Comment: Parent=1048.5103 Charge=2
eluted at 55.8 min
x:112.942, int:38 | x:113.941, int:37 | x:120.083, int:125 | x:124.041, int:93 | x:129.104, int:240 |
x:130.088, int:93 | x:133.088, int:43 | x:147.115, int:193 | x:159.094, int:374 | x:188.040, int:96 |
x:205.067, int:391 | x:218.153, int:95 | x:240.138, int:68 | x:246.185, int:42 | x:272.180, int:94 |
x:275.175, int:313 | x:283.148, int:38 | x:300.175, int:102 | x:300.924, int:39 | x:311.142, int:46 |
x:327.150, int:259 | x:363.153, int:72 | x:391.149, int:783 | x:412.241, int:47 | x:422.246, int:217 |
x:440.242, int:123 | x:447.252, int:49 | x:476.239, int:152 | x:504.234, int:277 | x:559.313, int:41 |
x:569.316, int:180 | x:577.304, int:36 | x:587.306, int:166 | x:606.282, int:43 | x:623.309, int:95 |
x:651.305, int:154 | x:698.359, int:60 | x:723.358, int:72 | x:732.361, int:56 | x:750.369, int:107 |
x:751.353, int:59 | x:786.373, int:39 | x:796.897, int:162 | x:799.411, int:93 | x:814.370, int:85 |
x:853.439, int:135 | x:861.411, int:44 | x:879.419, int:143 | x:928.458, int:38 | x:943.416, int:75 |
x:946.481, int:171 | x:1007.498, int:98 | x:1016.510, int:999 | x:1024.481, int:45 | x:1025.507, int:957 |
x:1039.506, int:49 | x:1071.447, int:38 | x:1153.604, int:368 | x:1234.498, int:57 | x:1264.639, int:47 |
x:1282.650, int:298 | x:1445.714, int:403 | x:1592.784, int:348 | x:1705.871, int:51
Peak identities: 1016.51 = parent-CH4SO(2+); 1025.51 = y9; 391.15 = b3; 1445.71 = y12; 205.07 = b2; 159.09 = imm(W); 1153.60 = y10; 1592.78 = y13; 275.18 = y3; 1282.65 = y11; 504.23 = b4; 327.15 = b3-CH4SO; 129.10 = y1-H2O; 422.25 = y4; 147.12 = y1; 569.32 = y5; 946.48 = y15(2+); 587.31 = b5-CH4SO; 796.90 = y13(2+); 651.31 = b5; 476.24 = a4; 879.42 = b7-CH4SO; 853.44 = y14(2+); 120.08 = imm(F); 750.37 = b6-CH4SO; 300.18 = internal WL; 1007.50 = y9-H2O; 623.31 = a5; 218.15 = y2; 272.18 = internal WL-CO; 799.41 = y7; 130.09 = y1-NH3; 814.37 = b6; 943.42 = b7; 723.36 = y12(2+); 363.15 = a3; 698.36 = y6; 1705.87 = y14; 1039.51 = parent-H2O(2+); 1264.64 = y11-H2O; 311.14 = internal FY; 786.37 = a6; 928.46 = y8; 283.15 = internal FY-CO; 577.30 = y10(2+)
Likeliest peptide: GM(ox)WLFYEKPETEFFGAK - secure, 99%
Elemental formula: C101H138N20O27S
Mass error: +14.3 ppm
Backbone bonds with an ion: 15 of 16
Precursor neutral mass: 2095.006 Da
Order not fixed by the main ion series: G1-M2

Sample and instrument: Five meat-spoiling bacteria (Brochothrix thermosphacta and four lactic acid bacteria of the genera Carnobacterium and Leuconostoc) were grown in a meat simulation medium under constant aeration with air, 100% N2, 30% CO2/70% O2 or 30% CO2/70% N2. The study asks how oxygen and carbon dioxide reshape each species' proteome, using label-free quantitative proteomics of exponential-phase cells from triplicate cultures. The sample: material: bacterial cells; medium: meat simulation medium; time: exponential growth phase. The peptides result from digestion with trypsin. Measured on Q Exactive HF-X (HCD).